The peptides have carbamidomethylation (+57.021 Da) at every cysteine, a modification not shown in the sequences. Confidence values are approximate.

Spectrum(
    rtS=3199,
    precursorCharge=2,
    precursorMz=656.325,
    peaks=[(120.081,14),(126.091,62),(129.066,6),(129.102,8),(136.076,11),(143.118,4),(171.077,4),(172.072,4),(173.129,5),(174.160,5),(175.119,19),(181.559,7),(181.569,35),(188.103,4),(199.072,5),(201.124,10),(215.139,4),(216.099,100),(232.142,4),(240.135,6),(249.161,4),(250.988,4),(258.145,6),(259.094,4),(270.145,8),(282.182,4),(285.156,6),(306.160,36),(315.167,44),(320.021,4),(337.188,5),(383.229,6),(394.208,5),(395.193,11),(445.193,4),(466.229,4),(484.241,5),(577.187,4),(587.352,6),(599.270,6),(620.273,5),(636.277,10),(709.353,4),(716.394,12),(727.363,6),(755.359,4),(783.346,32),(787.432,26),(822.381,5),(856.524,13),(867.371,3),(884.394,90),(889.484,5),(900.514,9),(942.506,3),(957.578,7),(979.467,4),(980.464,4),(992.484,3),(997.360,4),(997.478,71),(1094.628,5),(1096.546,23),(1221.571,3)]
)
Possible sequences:
#1 TNVLTFNTDMR [99%]
PTMs: none; Calculated monoisotopic mass: 1310.6289 Da; Explained intensity: 55%; From protein: Uncharacterized protein YGR017W (YGR017W, P53210); Residues: 55-65; Taxon: Saccharomyces cerevisiae; Observed mass: 1310.635 Da; Residues whose order the peaks leave open: T1-N2, N7-D9
Marked peaks: 120.081 [immonium F] | 175.119 [y1] | 188.103 [a2] | 199.072 [b2-NH3] | 215.139 [int(LT)] | 216.099 [b2] | 306.160 [y2] | 315.167 [b3] | 636.277 [y5] | 783.346 [y6] | 867.371 [y7-NH3] | 884.394 [y7] | 979.467 [y8-H2O] | 980.464 [y8-H2O M+1] | 997.478 [y8] | 1096.546 [y9]

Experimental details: Derived from Saccharomyces cerevisiae. Conditions of this sample: material: cells; medium: medium lacking leucine and uracil. The proteins were cleaved with trypsin. Setup: Orbitrap Eclipse, HCD.